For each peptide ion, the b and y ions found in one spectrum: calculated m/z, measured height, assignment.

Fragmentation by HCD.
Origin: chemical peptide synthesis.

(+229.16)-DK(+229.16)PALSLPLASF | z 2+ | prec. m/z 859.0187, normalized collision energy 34
166.086 [8%] (y1)
253.118 [8%] (y2)
324.155 [3%] (y3)
345.197 [10%] (b1)
534.292 [15%] (y5)
535.834 [94%] (b6(2+))
592.376 [100%] (b7(2+))
640.903 [21%] (b8(2+))
697.445 [29%] (b9(2+))
702.455 [9%] (b2)
732.963 [10%] (b10(2+))
776.479 [2%] (b11(2+))
870.545 [4%] (b4)
983.629 [6%] (b5)
1070.661 [13%] (b6)
1183.745 [12%] (b7)

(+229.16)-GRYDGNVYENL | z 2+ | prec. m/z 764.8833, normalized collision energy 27
132.102 [3%] (y1)
246.145 [23%] (y2)
375.187 [7%] (y3)
389.706 [1%] (b5(2+))
443.293 [2%] (b2)
446.727 [7%] (b6(2+))
496.262 [16%] (b7(2+))
538.251 [8%] (y4)
577.793 [29%] (b8(2+))
606.356 [2%] (b3)
637.319 [1%] (y5)
642.315 [100%] (b9(2+))
699.336 [89%] (b10(2+))
721.383 [51%] (b4)
778.405 [2%] (b5)
808.384 [10%] (y7)
892.447 [3%] (b6)
991.516 [10%] (b7)
1154.579 [9%] (b8)
1283.622 [9%] (b9)

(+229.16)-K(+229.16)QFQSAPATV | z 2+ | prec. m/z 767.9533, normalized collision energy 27
219.134 [8%] (y2)
387.224 [48%] (y4)
458.261 [5%] (y5)
539.326 [15%] (b5(2+))
545.293 [1%] (y6)
574.845 [100%] (b6(2+))
587.428 [4%] (b1)
623.371 [10%] (b7(2+))
658.890 [71%] (b8(2+))
673.352 [1%] (y7)
709.414 [71%] (b9(2+))
715.487 [2%] (b2)
862.555 [2%] (b3)
990.614 [5%] (b4)
1077.646 [8%] (b5)
1148.683 [41%] (b6)
1316.773 [2%] (b8)

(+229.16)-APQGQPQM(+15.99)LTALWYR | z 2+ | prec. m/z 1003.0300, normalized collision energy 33
175.119 [17%] (y1)
301.207 [100%] (b1)
338.182 [7%] (y2)
398.260 [4%] (b2)
524.262 [10%] (y3)
526.319 [11%] (b3)
583.340 [8%] (b4)
637.346 [5%] (y4)
647.834 [3%] (y10(2+))
708.383 [9%] (y5)
711.399 [48%] (b5)
808.451 [1%] (b6)
809.430 [8%] (y6)
852.930 [18%] (y14(2+))
922.515 [7%] (y7)
936.510 [19%] (b7)
1083.545 [2%] (b8)
1196.630 [2%] (b9)
1294.661 [12%] (y10)
1479.741 [2%] (y12)
1481.798 [2%] (b12)
1704.853 [5%] (y14)

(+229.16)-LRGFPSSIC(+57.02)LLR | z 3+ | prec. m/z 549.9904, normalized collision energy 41
175.119 [100%] (y1)
250.181 [18%] (b2(2+))
278.692 [13%] (b3(2+))
281.163 [1%] (y4(2+))
288.203 [12%] (y2)
343.254 [16%] (b1)
352.226 [9%] (b4(2+))
400.753 [7%] (b5(2+))
401.287 [11%] (y3)
444.269 [11%] (b6(2+))
473.263 [6%] (y8(2+))
487.785 [51%] (b7(2+))
499.355 [2%] (b2)
544.327 [39%] (b8(2+))
556.377 [3%] (b3)
561.318 [46%] (y4)
624.342 [44%] (b9(2+))
653.358 [2%] (y11(2+))
674.402 [20%] (y5)
680.884 [8%] (b10(2+))
703.445 [6%] (b4)
737.426 [7%] (b11(2+))
761.434 [36%] (y6)
848.466 [48%] (y7)
887.530 [3%] (b6)
945.519 [45%] (y8)
974.562 [16%] (b7)
1087.646 [7%] (b8)
1092.587 [6%] (y9)
1149.609 [12%] (y10)
1247.677 [4%] (b9)

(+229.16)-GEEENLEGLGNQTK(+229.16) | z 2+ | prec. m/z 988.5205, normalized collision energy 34
287.192 [12%] (b1)
376.276 [100%] (y1)
416.234 [25%] (b2)
477.323 [38%] (y2)
545.277 [31%] (b3)
605.382 [19%] (y3)
674.319 [31%] (b4)
719.425 [12%] (y4)
776.446 [38%] (y5)
788.362 [38%] (b5)
889.530 [12%] (y6)
901.446 [31%] (b6)
946.552 [81%] (y7)
1030.489 [44%] (b7)
1075.594 [19%] (y8)
1087.510 [19%] (b8)
1200.595 [12%] (b9)

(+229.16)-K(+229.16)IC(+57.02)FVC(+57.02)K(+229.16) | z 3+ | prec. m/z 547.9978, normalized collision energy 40
268.657 [2%] (y2(2+))
294.218 [45%] (b1(2+))
350.760 [19%] (b2(2+))
376.276 [44%] (y1)
430.775 [82%] (b3(2+))
504.309 [46%] (b4(2+))
536.306 [100%] (y2)
553.843 [26%] (b5(2+))
587.428 [26%] (b1)
633.859 [9%] (b6(2+))
635.375 [44%] (y3)
700.512 [8%] (b2)
782.443 [32%] (y4)
860.543 [11%] (b3)
942.474 [37%] (y5)
1007.611 [19%] (b4)
1055.558 [31%] (y6)
1106.680 [12%] (b5)
1266.710 [2%] (b6)

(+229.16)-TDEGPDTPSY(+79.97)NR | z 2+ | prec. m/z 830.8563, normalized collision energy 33
175.119 [19%] (y1)
289.162 [5%] (y2)
331.218 [14%] (b1)
446.245 [61%] (b2)
532.192 [2%] (y3)
575.287 [33%] (b3)
619.224 [2%] (y4)
632.309 [16%] (b4)
716.276 [25%] (y5)
729.362 [2%] (b5)
817.324 [96%] (y6)
844.389 [100%] (b6)
932.351 [2%] (y7)
945.436 [19%] (b7)
1029.404 [7%] (y8)
1086.425 [14%] (y9)
1129.521 [2%] (b9)
1215.468 [7%] (y10)
1330.495 [4%] (y11)
1486.594 [4%] (b11)

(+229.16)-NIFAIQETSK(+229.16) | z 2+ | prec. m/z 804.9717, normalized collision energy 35
344.213 [100%] (b1)
376.276 [28%] (y1)
457.297 [62%] (b2)
463.308 [25%] (y2)
564.355 [29%] (y3)
604.366 [47%] (b3)
675.403 [57%] (b4)
693.398 [19%] (y4)
788.487 [23%] (b5)
821.457 [26%] (y5)
916.545 [11%] (b6)
934.541 [15%] (y6)
1005.578 [16%] (y7)
1045.588 [8%] (b7)
1146.636 [3%] (b8)
1152.646 [15%] (y8)
1233.668 [1%] (b9)
1265.730 [4%] (y9)

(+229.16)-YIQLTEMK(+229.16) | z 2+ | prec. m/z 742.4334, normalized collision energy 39
376.276 [39%] (y1)
393.234 [100%] (b1)
506.318 [48%] (b2)
507.316 [44%] (y2)
634.376 [57%] (b3)
636.359 [20%] (y3)
737.406 [37%] (y4)
747.460 [23%] (b4)
848.508 [13%] (b5)
850.491 [24%] (y5)
977.551 [16%] (b6)
978.549 [22%] (y6)
1091.633 [17%] (y7)
1108.591 [5%] (b7)